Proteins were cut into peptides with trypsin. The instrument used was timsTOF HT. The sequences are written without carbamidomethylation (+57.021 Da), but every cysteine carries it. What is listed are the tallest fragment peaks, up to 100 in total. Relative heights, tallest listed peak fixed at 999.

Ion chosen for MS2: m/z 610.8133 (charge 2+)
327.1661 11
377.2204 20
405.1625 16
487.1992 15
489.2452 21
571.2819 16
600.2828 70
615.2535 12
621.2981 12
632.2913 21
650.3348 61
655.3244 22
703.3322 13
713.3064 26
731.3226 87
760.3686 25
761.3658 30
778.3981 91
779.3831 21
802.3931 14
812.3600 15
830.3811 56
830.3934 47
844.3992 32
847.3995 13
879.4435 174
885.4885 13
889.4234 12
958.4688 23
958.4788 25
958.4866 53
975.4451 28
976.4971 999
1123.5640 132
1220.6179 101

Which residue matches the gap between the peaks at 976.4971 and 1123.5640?
For a gap of 147.0669, the match is phenylalanine (F), with residue mass 147.0684.

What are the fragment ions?
  327.1661 internal PTQ
  377.2204 y3
  405.1625 internal CLM
  487.1992 internal PTQC
  571.2819 b5
  600.2828 internal PTQCL
  650.3348 y5
  713.3064 b6-H2O
  731.3226 b6
  761.3658 y6-NH3
  778.3981 y6
  844.3992 b7
  879.4435 y7
  958.4866 y8-H2O
  975.4451 b8
  976.4971 y8
  1123.5640 y9
  1220.6179 precursor

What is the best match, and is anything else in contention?
PFPTQCLMVK
Conf.: firm, 99%

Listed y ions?
y3, y5, y6, y7, y8 and y9.

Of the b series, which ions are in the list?
b5, b6, b7 and b8.